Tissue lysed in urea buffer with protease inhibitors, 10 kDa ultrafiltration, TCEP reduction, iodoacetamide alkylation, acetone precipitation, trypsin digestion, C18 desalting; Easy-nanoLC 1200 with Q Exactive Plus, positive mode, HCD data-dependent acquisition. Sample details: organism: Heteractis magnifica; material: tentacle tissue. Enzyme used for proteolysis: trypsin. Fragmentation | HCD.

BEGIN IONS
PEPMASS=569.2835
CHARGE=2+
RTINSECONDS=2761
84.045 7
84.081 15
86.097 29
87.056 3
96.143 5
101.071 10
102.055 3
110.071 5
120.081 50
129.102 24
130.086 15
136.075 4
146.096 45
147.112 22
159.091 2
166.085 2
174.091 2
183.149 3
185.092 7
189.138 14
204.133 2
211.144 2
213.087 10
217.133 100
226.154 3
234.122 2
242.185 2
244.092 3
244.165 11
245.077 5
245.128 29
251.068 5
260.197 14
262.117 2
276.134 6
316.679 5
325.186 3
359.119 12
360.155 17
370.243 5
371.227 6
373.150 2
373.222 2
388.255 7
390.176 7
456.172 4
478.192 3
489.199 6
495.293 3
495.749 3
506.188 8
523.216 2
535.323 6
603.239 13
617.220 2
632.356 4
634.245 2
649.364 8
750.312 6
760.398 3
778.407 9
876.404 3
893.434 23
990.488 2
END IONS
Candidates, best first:
#1 [Delta:H(2)C(2)]-FADENFQLK: 85%
Mass error: +2.0 ppm | Intensity explained: 83% | Backbone bonds with an ion: 8 of 8 | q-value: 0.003
Explained peaks: {"y1": 147.112, "y2": 260.197, "y3": 388.255, "y4": 535.323, "y5": 649.364, "y5²⁺": 325.186, "y6": 778.407, "y7": 893.434, "b1": 174.091, "b2": 245.128, "b3": 360.155, "b4": 489.199, "b5": 603.239, "b6": 750.312, "y1-H2O": 129.102, "y1-NH3": 130.086, "y2-H2O": 242.185, "y3-H2O": 370.243, "y3-NH3": 371.227, "y6-H2O": 760.398, "y7-NH3": 876.404, "a1": 146.096, "a2": 217.133, "internal NF-CO": 234.122, "internal EN": 244.092, "internal DE": 245.077, "internal NF": 262.117, "internal FQ": 276.134, "internal DEN": 359.119, "internal NFQ": 390.176, "internal DENF": 506.188, "E-H2O immonium": 84.045, "K-NH3 immonium": 84.081, "L/I immonium": 86.097, "N immonium": 87.056, "Q immonium": 101.071, "E immonium": 102.055, "F immonium": 120.081}